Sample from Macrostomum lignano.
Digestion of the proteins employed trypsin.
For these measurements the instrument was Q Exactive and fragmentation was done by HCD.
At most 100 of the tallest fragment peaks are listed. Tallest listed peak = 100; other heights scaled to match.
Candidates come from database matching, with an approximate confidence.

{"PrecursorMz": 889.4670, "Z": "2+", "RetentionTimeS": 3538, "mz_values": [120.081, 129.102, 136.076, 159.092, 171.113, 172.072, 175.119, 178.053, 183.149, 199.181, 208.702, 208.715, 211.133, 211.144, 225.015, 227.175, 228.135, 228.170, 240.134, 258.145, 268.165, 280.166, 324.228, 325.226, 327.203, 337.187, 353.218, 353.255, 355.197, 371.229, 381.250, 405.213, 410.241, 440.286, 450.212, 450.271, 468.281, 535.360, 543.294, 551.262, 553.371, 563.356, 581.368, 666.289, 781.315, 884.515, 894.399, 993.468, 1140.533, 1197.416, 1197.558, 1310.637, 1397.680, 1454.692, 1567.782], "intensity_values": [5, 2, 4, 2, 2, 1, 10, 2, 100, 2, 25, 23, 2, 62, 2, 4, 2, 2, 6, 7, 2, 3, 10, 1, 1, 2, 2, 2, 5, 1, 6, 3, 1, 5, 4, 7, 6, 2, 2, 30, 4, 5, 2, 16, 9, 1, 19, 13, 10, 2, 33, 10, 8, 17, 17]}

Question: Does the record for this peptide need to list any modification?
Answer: No, none to report.

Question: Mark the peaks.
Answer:
175.119 y1 +R
450.212 y4 +GSM
551.262 y5 +T
666.289 y6 +D
781.315 y7 +D
894.399 y8 +I
993.468 y9 +V
1140.533 y10 +F
1197.558 y11 +G
1310.637 y12 +L
1397.680 y13 +S
1454.692 y14 +G
1567.782 y15 +L
211.144 b2 +PI
324.228 b3 +L
381.250 b4 +G
468.281 b5 +S
581.368 b6 +L
450.271 b5-H2O
563.356 b6-H2O
183.149 a2
353.255 a4
440.286 a5
553.371 a6
171.113 int(LG)
199.181 int(IL-CO)
227.175 int(IL)
240.134 int(LGS-H2O)
258.145 int(LGS)
371.229 int(ILGS)
405.213 int(SLGF)
120.081 imm F

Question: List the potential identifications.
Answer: {"PILGSLGFVIDDTGSMR": "99%"}